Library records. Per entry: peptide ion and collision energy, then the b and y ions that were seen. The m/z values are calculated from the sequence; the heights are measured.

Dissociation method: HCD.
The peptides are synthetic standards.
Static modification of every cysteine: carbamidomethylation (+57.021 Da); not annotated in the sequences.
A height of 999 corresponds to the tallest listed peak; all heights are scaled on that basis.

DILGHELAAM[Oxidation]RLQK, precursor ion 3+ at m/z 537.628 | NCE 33
138.089 5 y2(2+)
147.113 164 y1
229.118 707 b2
275.171 43 y2
333.166 9 b6(2+)
342.202 45 b3
346.200 10 y5(2+)
381.718 31 y6(2+)
388.255 30 y3
399.224 18 b4
417.237 50 y7(2+)
473.779 48 y8(2+)
536.283 38 b5
538.300 320 y9(2+)
544.357 55 y4
606.830 339 y10(2+)
612.314 37 b11(2+)
635.340 792 y11(2+)
665.325 77 b6
668.856 31 b12(2+)
691.392 70 y5
691.882 999 y12(2+)
732.885 42 b13(2+)
748.424 14 y13(2+)
762.429 140 y6
778.409 47 b7
833.466 181 y7
849.446 35 b8
920.484 8 b9
946.550 140 y8
1075.593 109 y9

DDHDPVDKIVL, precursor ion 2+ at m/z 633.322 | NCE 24
132.102 34 y1
231.170 204 y2
344.254 17 y3
368.120 74 b3
461.699 102 b8(2+)
472.349 23 y4
483.147 272 b4
518.241 579 b9(2+)
567.775 999 b10(2+)
575.809 32 y10(2+)
580.200 10 b5
587.376 16 y5
679.268 88 b6
686.445 4 y6
783.497 149 y7
794.295 92 b7
898.524 39 y8
922.390 126 b8
1035.474 153 b9
1134.543 29 b10

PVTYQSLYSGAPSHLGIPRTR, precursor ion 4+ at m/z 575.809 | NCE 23
175.119 2 y1
197.128 81 b2
265.164 3 y4(2+)
298.176 30 b3
317.195 3 y8(3+)
350.217 6 y6(2+)
378.556 214 y10(3+)
402.235 40 y11(3+)
406.759 7 y7(2+)
421.242 42 y12(3+)
450.253 187 y13(3+)
461.239 20 b4
475.288 16 y8(2+)
504.607 259 y14(3+)
518.804 29 y9(2+)
529.320 6 y4
542.302 24 y15(3+)
567.331 999 y10(2+)
571.313 265 y16(3+)
589.298 71 b5
602.849 98 y11(2+)
613.999 22 y17(3+)
631.360 533 y12(2+)
668.353 26 y18(3+)
674.876 870 y13(2+)
676.330 188 b6
699.426 3 y6
702.036 111 y19(3+)
709.372 2 b20(3+)
735.059 20 y20(3+)
744.859 10 b14(2+)
756.408 667 y14(2+)
789.414 184 b7
801.402 2 b15(2+)
812.950 40 y15(2+)
856.466 58 y16(2+)
920.495 14 y17(2+)
952.477 36 b8
1039.510 3 b9
1096.531 31 b10
1167.568 9 b11

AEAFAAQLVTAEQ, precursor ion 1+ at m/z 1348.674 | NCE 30
201.087 185 b2
272.124 444 b3
419.193 263 b4
490.230 569 b5
561.267 553 b6
689.325 751 b7
802.409 999 b8
901.478 294 b9
1002.525 81 b10

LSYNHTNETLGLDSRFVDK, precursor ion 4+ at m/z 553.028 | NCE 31
147.113 282 y1
201.123 263 b2
262.140 111 y2
376.208 375 y6(2+)
433.722 32 y7(2+)
478.230 16 b4
480.215 40 b8(2+)
490.264 67 y8(2+)
518.775 357 y9(2+)
530.738 20 b9(2+)
532.274 35 y14(3+)
575.317 202 y10(2+)
577.960 146 y15(3+)
615.974 195 y16(3+)
616.967 20 b16(3+)
625.841 133 y11(2+)
649.990 21 b17(3+)
670.329 348 y17(3+)
688.332 62 b18(3+)
690.362 61 y12(2+)
699.340 999 y18(3+)
747.383 114 y13(2+)
751.410 91 y6
797.907 184 y14(2+)
866.437 319 y7
923.458 73 y16(2+)
959.422 29 b8
979.521 32 y8
1036.542 207 y9
1060.469 39 b9
1149.626 48 y10

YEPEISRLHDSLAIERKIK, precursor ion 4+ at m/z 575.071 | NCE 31
147.113 66 y1
260.197 20 y2
272.700 12 y4(2+)
293.113 247 b2
388.292 6 y3
393.763 8 y6(2+)
429.282 11 y7(2+)
437.258 2 y11(3+)
485.824 5 y8(2+)
526.986 6 y13(3+)
529.340 57 y9(2+)
544.393 17 y4
555.997 34 y14(3+)
563.288 3 b9(2+)
586.854 23 y10(2+)
593.691 125 y15(3+)
636.706 120 y16(3+)
655.383 12 y11(2+)
669.057 999 y17(3+)
673.436 30 y5
711.925 3 y12(2+)
712.071 17 y18(3+)
786.520 39 y6
789.976 3 y13(2+)
833.492 26 y14(2+)
857.557 54 y7
890.034 53 y15(2+)
954.555 34 y16(2+)
970.641 10 y8
1057.673 18 y9
1172.700 7 y10